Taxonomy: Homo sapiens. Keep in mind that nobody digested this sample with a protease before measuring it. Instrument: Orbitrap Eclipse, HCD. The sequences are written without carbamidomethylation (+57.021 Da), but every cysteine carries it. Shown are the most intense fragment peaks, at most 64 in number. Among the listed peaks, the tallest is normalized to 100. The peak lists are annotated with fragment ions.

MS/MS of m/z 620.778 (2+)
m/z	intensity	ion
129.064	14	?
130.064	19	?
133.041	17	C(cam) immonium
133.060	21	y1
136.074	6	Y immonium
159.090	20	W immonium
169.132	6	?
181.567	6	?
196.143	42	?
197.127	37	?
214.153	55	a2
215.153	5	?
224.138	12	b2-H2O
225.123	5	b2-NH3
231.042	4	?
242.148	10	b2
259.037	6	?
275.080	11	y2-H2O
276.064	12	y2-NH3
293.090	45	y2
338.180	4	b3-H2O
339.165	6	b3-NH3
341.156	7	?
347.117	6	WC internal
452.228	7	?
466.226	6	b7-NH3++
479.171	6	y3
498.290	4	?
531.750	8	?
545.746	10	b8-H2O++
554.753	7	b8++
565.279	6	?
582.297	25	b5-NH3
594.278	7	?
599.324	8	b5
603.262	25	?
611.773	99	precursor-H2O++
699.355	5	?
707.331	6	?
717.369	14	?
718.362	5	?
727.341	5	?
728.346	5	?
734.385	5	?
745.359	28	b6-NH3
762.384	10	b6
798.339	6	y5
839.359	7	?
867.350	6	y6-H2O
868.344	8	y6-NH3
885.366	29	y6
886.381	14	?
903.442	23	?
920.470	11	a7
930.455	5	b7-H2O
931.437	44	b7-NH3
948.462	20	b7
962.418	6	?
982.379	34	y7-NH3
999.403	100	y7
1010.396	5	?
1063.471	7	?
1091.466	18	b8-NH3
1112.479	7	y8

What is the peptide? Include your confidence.
QINSRYWCN [99%]

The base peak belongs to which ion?
The peak at m/z 999.403 is y7: the last 7 residues (NSRYWCN), charge 1+.

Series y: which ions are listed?
y1, y2, y3, y5, y6, y7 and y8.